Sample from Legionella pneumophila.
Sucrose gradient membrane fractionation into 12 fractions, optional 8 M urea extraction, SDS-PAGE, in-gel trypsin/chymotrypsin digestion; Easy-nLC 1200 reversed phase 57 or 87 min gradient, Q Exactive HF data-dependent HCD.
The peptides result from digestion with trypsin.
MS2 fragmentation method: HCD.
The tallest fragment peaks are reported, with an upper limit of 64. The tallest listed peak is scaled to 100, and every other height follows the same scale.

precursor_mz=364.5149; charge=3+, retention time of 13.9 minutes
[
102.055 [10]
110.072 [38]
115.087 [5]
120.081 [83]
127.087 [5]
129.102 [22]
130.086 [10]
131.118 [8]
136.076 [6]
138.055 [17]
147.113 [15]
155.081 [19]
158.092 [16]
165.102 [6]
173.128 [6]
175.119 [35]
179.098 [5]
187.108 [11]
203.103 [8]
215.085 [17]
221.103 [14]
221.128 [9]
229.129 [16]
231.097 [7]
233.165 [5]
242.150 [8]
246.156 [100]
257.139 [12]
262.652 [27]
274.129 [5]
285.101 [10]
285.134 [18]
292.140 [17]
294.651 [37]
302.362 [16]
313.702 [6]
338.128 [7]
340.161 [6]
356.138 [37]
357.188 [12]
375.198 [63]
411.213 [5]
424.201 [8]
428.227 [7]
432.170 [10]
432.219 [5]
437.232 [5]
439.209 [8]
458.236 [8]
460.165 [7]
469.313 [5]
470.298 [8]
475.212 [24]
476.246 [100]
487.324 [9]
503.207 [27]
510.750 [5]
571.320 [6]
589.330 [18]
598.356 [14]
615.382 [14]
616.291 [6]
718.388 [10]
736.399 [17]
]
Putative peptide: AM(+15.99)HFLTEAR (prob. 99%)
PTMs: oxidation on M2; Monoisotopic mass: 1090.5230 Da; Precursor mass error: -0.1 ppm; Observed mass: 1090.523 Da; Peptide ends: one end was not made by the enzyme
Fragment ions: y4+ (476.25), y2+ (246.16), F immonium (120.08), y3+ (375.20), H immonium (110.07), b3+ (356.14), y1+ (175.12), b4+ (503.21), a4+ (475.21), b2-CH4SO+ (155.08), y5+ (589.33), int. HF (285.13), b3-CH4SO+ (292.14), y6+ (736.40), y2-NH3+ (229.13), y1-NH3+ (158.09), y3-H2O+ (357.19), int. HF-CO (257.14), int. M(+15.99)H (285.10), E immonium (102.06), y6-H2O+ (718.39), int. M(+15.99)HF (432.17), int. TE-CO (203.10), y4-H2O+ (458.24), b4-CH4SO+ (439.21), b3-H2O+ (338.13), y7-H2O++ (428.23), int. TE (231.10), y5-H2O+ (571.32), b5+ (616.29), y7++ (437.23), y3-H2O++ (179.10), y8++ (510.75)